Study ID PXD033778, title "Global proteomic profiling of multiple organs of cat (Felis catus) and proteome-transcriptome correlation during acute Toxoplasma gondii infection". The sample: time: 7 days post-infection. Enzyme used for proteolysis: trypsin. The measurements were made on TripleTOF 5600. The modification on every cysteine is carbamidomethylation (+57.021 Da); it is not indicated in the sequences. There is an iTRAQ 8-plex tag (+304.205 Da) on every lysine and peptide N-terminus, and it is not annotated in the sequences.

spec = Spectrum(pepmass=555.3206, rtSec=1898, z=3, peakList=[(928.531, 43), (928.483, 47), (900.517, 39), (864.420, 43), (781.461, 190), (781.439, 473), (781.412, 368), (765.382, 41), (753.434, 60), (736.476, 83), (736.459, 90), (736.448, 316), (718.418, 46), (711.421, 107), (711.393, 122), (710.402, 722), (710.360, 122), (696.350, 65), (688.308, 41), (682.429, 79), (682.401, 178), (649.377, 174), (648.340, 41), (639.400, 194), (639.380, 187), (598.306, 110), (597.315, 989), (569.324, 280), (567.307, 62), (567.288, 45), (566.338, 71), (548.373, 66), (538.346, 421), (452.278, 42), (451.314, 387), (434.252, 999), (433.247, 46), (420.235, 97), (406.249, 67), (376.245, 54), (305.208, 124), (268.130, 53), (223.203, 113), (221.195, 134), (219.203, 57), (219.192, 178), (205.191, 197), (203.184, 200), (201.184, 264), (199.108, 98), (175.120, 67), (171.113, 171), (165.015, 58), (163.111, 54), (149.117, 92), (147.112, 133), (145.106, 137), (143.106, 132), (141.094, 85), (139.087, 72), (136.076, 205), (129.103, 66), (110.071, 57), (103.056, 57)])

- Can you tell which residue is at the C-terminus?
  Lysine [K].

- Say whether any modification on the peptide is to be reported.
  The answer is no.

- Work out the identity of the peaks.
  immonium Y (136.08) | internal-PT-CO (171.11) | internal-PT (199.11) | b1+ (434.25) | y1+ (451.31) | y2+ (538.35) | a2+ (569.32) | b2+ (597.32) | y3+ (639.40) | a3+ (682.40) | b3+ (710.40) | y4+ (736.45) | b4+ (781.44)

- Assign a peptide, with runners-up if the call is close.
  EYLAFPTSK [99%]

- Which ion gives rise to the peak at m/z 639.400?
  The signal at m/z 639.400 corresponds to y3+, namely the last 3 residues (TSK), charge 1+.

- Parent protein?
  sphingomyelin phosphodiesterase (SMPD3, A0ABI7W1C6), residues 577 to 585.

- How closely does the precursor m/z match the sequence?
  Calculation gives m/z 555.3220, hence an error of -2.6 ppm.

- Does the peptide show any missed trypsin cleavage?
  None.